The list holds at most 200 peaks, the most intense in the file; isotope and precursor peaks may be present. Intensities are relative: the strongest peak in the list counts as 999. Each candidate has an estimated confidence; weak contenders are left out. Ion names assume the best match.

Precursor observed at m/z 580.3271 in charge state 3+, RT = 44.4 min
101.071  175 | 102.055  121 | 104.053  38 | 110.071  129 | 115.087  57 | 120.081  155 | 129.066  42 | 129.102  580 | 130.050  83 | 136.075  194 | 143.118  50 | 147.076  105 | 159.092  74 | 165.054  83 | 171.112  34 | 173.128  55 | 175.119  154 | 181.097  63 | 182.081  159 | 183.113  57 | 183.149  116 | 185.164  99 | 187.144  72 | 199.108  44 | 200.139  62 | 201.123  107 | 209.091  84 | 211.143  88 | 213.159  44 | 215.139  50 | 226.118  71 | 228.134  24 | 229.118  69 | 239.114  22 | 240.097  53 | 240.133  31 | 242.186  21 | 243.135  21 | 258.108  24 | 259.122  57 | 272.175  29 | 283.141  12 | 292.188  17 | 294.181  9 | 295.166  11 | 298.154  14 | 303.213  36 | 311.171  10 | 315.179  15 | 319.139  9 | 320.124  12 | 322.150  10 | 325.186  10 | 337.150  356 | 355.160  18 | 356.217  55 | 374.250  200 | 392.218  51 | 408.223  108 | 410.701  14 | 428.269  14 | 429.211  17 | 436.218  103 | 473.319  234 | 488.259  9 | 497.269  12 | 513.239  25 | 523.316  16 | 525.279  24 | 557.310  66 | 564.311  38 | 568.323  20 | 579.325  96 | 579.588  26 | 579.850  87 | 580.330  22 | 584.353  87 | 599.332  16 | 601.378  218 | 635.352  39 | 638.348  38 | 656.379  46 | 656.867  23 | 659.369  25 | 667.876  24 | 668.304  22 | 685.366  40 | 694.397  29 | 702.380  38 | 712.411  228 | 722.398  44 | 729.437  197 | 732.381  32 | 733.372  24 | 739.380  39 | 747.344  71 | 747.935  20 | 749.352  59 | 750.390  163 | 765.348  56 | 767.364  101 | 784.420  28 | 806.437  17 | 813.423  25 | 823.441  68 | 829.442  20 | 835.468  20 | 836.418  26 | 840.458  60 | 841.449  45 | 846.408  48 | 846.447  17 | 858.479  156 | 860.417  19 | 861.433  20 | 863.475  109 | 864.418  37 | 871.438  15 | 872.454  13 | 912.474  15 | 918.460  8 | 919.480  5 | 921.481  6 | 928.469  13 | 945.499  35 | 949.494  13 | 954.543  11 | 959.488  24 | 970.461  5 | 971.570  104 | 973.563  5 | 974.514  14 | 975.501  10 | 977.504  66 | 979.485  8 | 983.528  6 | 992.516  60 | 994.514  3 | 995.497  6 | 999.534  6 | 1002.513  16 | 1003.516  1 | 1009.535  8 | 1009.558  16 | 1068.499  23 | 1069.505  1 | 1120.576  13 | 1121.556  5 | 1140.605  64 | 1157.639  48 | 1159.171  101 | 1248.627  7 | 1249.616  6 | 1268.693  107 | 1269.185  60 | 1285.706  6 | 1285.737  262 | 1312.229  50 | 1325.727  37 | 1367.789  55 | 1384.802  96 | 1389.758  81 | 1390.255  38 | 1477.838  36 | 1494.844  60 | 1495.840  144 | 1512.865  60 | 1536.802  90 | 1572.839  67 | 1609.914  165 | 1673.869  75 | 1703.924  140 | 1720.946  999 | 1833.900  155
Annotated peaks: 175.12 [y1]; 303.21 [y2]; 374.25 [y3]; 473.32 [y4]; 601.38 [y5]; 729.44 [y6]; 858.48 [y7]; 971.57 [y8]; 1157.64 [y9]; 1285.74 [y10]; 1384.80 [y11]; 1512.87 [y12]; 1609.91 [y13]; 355.16 [b3]; 584.35 [y5-NH3]; 712.41 [y6-NH3]; 841.45 [y7-NH3]; 954.54 [y8-NH3]; 1140.61 [y9-NH3]; 1367.79 [y11-NH3]; 1494.84 [y12-H2O]; 1495.84 [y12-NH3]; 747.94 [y12-H2O^2+]; 209.09 [b2-H2O]; 337.15 [b3-H2O]; 436.22 [b4-H2O]; 564.31 [b5-H2O]; 750.39 [b6-H2O]; 863.48 [b7-H2O]; 992.52 [b8-H2O]; 1120.58 [b9-H2O]; 1121.56 [b9-NH3]; 1248.63 [b10-H2O]; 102.06 [a1]; 199.11 [a2]; 325.19 [internal PQV]; 429.21 [internal WLE]; 557.31 [internal KWLE]; 101.07 [imm Q]; 159.09 [imm W]
Call: EPQVKWLEQQVAKR
How sure: secure
Competing matches: none close
Precursor error: +3.9 ppm
Backbone bonds with an ion: 13 of 13
Source protein: Furin (Furin, P23188)
Residues: 90-103

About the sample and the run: Sampled organism(s): Mus musculus. The peptides were analyzed without enzymatic digestion. MS/MS acquired on Q Exactive.